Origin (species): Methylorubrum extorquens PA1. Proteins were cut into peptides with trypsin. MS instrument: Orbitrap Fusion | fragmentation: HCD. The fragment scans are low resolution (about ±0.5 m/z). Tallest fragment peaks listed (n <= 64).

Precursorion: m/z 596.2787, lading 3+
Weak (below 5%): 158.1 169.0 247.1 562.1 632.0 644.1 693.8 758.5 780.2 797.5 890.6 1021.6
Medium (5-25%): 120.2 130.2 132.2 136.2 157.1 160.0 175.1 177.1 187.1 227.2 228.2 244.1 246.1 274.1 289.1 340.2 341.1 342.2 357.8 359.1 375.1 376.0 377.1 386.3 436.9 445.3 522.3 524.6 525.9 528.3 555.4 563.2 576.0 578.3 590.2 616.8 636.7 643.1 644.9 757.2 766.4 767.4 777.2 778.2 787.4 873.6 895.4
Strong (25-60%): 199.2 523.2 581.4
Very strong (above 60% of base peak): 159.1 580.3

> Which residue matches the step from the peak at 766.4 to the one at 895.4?
The separation is 129.0, consistent with glutamate (E) at residue mass 129.0.

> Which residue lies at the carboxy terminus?
Arginine, R.

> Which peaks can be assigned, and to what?
175.1 y1 +R | 289.1 y2 +N | 376.0 y3 +S | 523.2 y4 +F | 580.3 y5 +G | 766.4 y6 +W | 895.4 y7 +E | 227.2 b2 +IL | 1021.6 b8 | 157.1 y1-H2O | 199.2 a2 | 136.2 immonium Y | 159.1 immonium W | 377.1 y3+i | 581.4 y5+i | 767.4 y6+i

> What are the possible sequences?
ILSWYDNEWGFSNR
Certainty: 99%
Other candidates: -

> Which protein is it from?
Glyceraldehyde-3-phosphate dehydrogenase (gapA, A0A1P8QU99), residues 310 to 323; number of other genes with the same peptide: 1.

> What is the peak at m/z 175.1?
Identity of m/z 175.1: y1 - the last residue (R), charge 1+.

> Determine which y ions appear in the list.
y1, y2, y3, y4, y5, y6 and y7.

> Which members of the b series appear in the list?
b2 and b8.